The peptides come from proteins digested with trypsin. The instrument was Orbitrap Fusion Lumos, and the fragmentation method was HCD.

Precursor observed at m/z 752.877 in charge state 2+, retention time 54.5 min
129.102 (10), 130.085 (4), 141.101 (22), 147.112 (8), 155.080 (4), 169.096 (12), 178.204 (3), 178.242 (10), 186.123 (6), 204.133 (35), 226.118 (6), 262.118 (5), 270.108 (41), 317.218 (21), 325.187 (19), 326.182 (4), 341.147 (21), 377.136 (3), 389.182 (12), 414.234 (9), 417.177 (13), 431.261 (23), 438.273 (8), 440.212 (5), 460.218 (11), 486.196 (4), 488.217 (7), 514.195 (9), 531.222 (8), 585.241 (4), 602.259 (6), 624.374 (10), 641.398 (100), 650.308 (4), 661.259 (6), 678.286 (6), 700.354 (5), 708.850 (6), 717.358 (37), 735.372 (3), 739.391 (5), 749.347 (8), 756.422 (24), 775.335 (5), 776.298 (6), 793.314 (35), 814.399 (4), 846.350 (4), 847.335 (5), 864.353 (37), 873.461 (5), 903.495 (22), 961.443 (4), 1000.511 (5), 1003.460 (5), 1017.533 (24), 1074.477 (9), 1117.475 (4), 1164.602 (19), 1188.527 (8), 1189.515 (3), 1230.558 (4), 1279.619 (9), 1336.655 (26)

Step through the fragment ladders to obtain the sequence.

With m/z 752.877 and charge 2+, the precursor has a neutral mass of 1503.739 Da.

y ions: C-terminus first, starting mass water plus a proton (19.018):
y1 147.112: +128.094 = K
y2 204.133: +57.021 = G
y3 317.218: +113.085 = L/I
y4 431.261: +114.043 = N
y6 641.398: +210.137 = a gap, perhaps L/I + P
y7 756.422: +115.024 = D
y8 903.495: +147.073 = F
y9 1017.533: +114.038 = N
y10 1164.602: +147.069 = F
y11 1279.619: +115.017 = D
y12 1336.655: +57.036 = G
Going from the last y ion to the whole peptide (MH+): 168.09 = a gap, perhaps A + P

Series: b; read from: N-terminus; start: a proton (1.007):
b2 169.096: +168.089 = a gap, perhaps A + P
b3 226.118: +57.022 = G
b4 341.147: +115.029 = D
b5 488.217: +147.070 = F
b6 602.259: +114.042 = N
b8 864.353: +262.094 = a gap, perhaps D + F, or M + M
b10 1074.477: +210.124 = a gap, perhaps L/I + P
b11 1188.527: +114.050 = N
What remains between the final b ion and the whole peptide (MH+, less water)? 298.21 = an unresolved gap

These singly charged ions give only part of the sequence: (168.089 Da)GDFNFD(210.124 Da)NLGK. Read L as L or I.

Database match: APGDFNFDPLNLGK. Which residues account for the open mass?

Gap 168.089 -> AP (168.090)
Gap 210.124 -> PL (210.137)
The whole peptide comes to 1503.736 Da, against 1503.739 measured.

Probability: 99%
Fragment matches: 641.398 is y6, 270.108 is int(PGD), 864.353 is b8, 717.358 is y13²⁺, 204.133 is y2, 1336.655 is y12, 756.422 is y7, 1017.533 is y9, 431.261 is y4, 141.101 is a2, 903.495 is y8, 317.218 is y3, 341.147 is b4, 1164.602 is y10, 325.187 is int(PLN), 417.177 is int(PGDF), 169.096 is b2, 460.218 is a5, 624.374 is y6-NH3, 129.102 is y1-H2O, 414.234 is y4-NH3, 1279.619 is y11, 1074.477 is b10, 1188.527 is b11, 147.112 is y1, 438.273 is int(PLNL), 531.222 is int(PGDFN), 488.217 is b5, 708.850 is y13-NH3²⁺, 602.259 is b6, 186.123 is y2-H2O, 226.118 is b3, 678.286 is int(PGDFNF), 1000.511 is y9-NH3, 262.118 is int(FN), 847.335 is b8-NH3, 739.391 is y7-NH3, 440.212 is int(DPLN), 155.080 is int(PG), 130.085 is y1-NH3, 846.350 is b8-H2O